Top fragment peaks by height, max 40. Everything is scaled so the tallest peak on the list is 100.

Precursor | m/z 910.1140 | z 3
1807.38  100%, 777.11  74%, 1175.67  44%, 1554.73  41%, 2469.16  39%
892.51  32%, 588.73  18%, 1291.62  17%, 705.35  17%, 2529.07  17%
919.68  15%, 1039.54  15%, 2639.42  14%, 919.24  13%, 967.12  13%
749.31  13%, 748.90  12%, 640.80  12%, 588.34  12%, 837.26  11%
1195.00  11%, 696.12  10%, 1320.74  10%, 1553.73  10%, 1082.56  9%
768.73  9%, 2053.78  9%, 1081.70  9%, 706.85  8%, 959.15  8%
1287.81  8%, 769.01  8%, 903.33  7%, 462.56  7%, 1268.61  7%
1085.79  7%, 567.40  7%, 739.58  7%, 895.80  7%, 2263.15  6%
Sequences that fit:
1) AKHETPFLDQLESGPWPSFVSDLK [very high]
Calculated mass: 2727.3544 Da
Intensity explained: 53%
Backbone bonds with an ion: 12 of 23
Organism: Desulfobacula toluolica
Fragment annotation: 462.56 (b8 2+), 567.40 (b5), 588.73 (y10 2+), 640.80 (b11 2+), 705.35 (b12 2+), 749.31 (b13 2+), 768.73 (b14-H2O 2+ or b14-NH3 2+), 777.11 (b14 2+), 892.51 (y8), 903.33 (y16 2+), 919.24 (b16 2+), 1039.54 (b9), 1081.70 (y19 2+), 1175.67 (y10), 1291.62 (b23 2+), 1553.73 (b14), 2263.15 (y20), 2469.16 (b22), 2529.07 (y22)

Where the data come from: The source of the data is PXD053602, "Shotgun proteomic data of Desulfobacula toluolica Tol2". This one is from Desulfobacula toluolica Tol2. Cell pellets lysed in urea/thiourea buffer, reduced, alkylated, trypsin digested in solution; 1 µg peptides separated by nanoLC (25 cm C18, 240-min gradient) and analysed on an amaZon speed ETD ion trap, positive mode, top-20 MS/MS. Conditions of this sample: strain: Tol2; material: cells. The peptides result from digestion with trypsin. These spectra were measured on Bruker Daltonics amaZon series. Fragment m/z values are accurate only to about 0.5.